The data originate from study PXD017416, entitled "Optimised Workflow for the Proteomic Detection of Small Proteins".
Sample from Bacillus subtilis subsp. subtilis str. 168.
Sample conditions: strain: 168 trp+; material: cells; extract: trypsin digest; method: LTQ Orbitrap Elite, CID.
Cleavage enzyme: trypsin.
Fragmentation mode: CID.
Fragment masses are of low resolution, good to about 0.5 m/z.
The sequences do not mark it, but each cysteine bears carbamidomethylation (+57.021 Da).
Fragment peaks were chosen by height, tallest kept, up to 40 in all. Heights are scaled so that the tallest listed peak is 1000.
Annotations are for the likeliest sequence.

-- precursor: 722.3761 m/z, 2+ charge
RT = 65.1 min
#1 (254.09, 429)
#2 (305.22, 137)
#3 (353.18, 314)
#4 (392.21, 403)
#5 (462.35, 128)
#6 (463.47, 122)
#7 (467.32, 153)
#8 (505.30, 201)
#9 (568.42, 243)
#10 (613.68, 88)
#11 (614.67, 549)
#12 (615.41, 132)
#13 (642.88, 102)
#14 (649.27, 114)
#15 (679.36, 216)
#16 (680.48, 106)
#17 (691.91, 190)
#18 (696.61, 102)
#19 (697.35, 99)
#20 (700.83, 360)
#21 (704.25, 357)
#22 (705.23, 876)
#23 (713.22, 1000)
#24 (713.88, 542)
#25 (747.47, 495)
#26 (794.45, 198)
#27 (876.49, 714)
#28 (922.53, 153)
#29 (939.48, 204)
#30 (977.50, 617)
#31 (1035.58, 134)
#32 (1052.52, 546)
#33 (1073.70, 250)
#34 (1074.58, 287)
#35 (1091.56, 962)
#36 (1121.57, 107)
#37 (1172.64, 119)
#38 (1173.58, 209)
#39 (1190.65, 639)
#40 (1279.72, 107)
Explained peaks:
m/z 713.22: prec-H2O^2
m/z 1091.56: y10
m/z 876.49: y8
m/z 1190.65: y11
m/z 977.50: y9
m/z 1052.52: b9
m/z 747.47: y7
m/z 254.09: b2
m/z 392.21: y4
m/z 353.18: b3
m/z 1074.58: y10-NH3
m/z 568.42: b5
m/z 679.36: b6-H2O
m/z 1173.58: y11-NH3
m/z 939.48: b8
m/z 505.30: y5
m/z 794.45: b7-NH3
m/z 922.53: b8-NH3
m/z 467.32: b4
m/z 305.22: y3
m/z 1035.58: b9-NH3
m/z 615.41: y6-H2O
m/z 1172.64: y11-H2O
m/z 1279.72: b12-H2O
m/z 1121.57: b10-H2O
m/z 680.48: b6-H2O M+1
m/z 697.35: b6
Putative IDs: {"[+26.0157]-INVNTENQISSAK": "65%"}